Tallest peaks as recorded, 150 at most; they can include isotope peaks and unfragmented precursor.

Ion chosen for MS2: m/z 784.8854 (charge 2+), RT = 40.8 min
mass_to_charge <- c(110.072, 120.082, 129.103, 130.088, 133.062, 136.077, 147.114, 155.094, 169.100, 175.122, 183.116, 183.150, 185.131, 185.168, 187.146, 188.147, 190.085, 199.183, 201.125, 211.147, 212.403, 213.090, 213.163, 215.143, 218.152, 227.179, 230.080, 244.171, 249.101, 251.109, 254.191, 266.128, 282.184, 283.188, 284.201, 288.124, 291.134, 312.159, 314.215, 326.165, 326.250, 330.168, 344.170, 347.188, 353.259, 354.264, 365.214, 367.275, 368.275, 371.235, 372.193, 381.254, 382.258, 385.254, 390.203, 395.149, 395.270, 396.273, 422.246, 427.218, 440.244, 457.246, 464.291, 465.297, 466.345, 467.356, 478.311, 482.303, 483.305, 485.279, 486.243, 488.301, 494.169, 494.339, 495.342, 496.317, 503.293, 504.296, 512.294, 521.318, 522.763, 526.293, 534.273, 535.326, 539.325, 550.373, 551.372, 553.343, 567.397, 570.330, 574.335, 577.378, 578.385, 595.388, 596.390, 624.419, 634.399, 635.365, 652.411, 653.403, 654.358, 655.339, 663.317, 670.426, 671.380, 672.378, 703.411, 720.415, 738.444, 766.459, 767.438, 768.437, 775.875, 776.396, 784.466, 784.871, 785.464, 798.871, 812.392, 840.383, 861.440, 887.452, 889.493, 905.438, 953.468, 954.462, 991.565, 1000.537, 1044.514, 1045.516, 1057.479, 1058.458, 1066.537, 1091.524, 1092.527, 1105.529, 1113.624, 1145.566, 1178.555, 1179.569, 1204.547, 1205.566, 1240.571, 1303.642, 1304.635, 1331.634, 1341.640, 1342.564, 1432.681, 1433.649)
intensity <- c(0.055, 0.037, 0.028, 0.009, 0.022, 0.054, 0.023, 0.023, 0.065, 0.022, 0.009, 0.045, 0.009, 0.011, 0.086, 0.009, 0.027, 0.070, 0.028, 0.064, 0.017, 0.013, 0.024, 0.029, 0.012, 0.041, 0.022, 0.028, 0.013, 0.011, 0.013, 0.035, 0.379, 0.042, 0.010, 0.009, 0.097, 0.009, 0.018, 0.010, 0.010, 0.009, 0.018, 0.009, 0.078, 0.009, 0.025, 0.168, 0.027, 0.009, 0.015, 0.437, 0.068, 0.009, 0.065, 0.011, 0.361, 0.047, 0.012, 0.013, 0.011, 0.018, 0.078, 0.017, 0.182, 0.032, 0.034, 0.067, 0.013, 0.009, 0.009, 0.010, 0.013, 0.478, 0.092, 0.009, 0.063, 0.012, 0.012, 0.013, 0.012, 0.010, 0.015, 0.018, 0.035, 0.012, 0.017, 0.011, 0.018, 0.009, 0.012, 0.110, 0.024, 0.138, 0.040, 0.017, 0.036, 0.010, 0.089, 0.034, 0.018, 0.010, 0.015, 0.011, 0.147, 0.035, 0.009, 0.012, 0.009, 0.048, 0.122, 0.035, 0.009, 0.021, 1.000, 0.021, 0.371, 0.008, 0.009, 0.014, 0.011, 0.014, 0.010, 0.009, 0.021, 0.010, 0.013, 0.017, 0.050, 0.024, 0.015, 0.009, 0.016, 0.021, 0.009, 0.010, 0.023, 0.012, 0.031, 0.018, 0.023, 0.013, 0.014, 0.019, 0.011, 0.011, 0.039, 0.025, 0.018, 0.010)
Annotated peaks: nothing assigned
Candidate: not identified

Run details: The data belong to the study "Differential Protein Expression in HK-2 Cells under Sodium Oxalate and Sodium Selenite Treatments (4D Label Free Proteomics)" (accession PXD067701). Source species: Homo sapiens. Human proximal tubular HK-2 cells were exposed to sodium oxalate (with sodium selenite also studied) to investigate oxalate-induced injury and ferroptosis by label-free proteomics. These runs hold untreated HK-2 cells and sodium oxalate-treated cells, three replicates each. Experimental condition: strain: HK-2; material: cells; treatment: sodium oxalate. The proteins had been digested by trypsin. MS2 spectra: HCD, acquired on Q Exactive.